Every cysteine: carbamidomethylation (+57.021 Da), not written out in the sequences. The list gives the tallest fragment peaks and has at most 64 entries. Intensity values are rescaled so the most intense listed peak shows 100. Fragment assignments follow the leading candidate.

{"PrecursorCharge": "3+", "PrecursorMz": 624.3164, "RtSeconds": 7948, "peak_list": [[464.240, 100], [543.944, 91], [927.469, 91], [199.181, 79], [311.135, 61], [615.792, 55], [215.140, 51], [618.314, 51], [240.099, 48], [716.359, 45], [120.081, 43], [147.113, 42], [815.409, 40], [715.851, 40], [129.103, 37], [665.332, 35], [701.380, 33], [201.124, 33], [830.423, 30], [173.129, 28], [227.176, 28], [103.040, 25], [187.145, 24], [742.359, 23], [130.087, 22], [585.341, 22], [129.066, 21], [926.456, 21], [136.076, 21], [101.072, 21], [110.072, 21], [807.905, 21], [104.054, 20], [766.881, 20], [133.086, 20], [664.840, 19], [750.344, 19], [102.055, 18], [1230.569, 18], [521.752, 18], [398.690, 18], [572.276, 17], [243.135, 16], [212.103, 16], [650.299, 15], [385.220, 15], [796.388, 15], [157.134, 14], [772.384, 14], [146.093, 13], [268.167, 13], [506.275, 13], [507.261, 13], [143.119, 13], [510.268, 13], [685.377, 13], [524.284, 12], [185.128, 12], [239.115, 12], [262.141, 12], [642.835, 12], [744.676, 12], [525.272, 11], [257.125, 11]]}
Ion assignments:
701.38: y5
830.42: y6
927.47: y7
464.24: y7^2
521.75: y8^2
572.28: y9^2
1230.57: y10
615.79: y10^2
665.33: y11^2
715.85: y12^2
772.38: y13^2
807.91: y14^2
257.13: b2
243.14: y2-H2O
239.12: b2-H2O
240.10: b2-NH3
311.14: b3-NH3
524.28: b5-H2O
525.27: b5-NH3
926.46: b9-H2O
101.07: a1
618.31: precursor-H2O^3
157.13: int AL-CO
173.13: int TV-CO
185.13: int AL
187.15: int LT-CO
201.12: int TV
215.14: int LT
102.06: Imm-E
110.07: Imm-H
120.08: Imm-F
716.36: y12^2+i
Best match: QQALTVSTDPEHRFEL, secure
Monoisotopic mass: 1869.9221 Da
Mass error: +2.8 ppm
Matched intensity: 58%
From protein: Coatomer subunit beta' (COPB2, P35606)
Taxon: Homo sapiens
Neutral mass: 1869.927 Da

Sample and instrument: Material from Homo sapiens was analysed. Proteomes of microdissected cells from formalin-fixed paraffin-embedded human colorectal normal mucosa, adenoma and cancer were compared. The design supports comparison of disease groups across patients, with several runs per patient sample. Experimental condition: material: colorectal tissue, microdissected cells (FFPE); clinical group: adenoma. Peptides were fragmented with HCD.